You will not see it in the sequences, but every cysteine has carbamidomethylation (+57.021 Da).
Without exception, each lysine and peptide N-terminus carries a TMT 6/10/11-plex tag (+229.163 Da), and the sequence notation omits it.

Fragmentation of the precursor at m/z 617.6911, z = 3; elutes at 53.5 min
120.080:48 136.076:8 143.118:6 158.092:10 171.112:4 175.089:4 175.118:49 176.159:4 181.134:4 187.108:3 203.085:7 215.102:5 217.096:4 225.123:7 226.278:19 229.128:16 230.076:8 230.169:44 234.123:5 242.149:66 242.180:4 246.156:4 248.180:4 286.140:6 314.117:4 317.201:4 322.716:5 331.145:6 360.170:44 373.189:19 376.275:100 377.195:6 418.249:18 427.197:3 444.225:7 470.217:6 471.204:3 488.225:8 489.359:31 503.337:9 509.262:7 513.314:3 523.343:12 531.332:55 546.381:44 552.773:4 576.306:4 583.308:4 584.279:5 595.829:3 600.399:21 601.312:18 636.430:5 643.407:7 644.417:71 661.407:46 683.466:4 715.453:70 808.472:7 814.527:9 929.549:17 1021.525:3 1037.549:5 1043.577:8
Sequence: STILAVDNFN[Deamidated]GIK
Probability: 99%
Mods: deamidation on N10; Elemental formula: C78[13C]8H141N17[15N]2O25; Error: -2.2 ppm; Share of listed intensity explained: 58%; Bond coverage: 12 of 12; Protein: RNA-binding motif protein, X-linked 2 (RBMX2, Q9Y388); Position in protein: 89-101; Species: Homo sapiens; Measured neutral mass: 1850.051 Da; Stretches of unproven order: none
What each peak is: 120.080 = immonium F, 143.118 = AV-CO internal, 171.112 = AV internal, 187.108 = VD-CO internal, 215.102 = VD internal, 230.076 = DN internal, 230.169 = cleaved tag, 286.140 = AVD internal, 317.201 = b1, 376.275 = y1, 418.249 = b2, 489.359 = y2, 503.337 = a3, 531.332 = b3, 546.381 = y3, 644.417 = b4, 661.407 = y4, 715.453 = b5, 808.472 = y5, 814.527 = b6, 929.549 = b7, 1037.549 = y7

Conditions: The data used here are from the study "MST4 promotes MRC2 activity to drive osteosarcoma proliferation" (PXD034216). In terms of species, the sample is from Homo sapiens. Sample conditions: strain: SaOS-2; material: osteosarcoma cells; tmt mix: MST4 overexpression and empty vector control, three replicates each. Proteins were proteolysed with trypsin. Acquired on Orbitrap Fusion with HCD.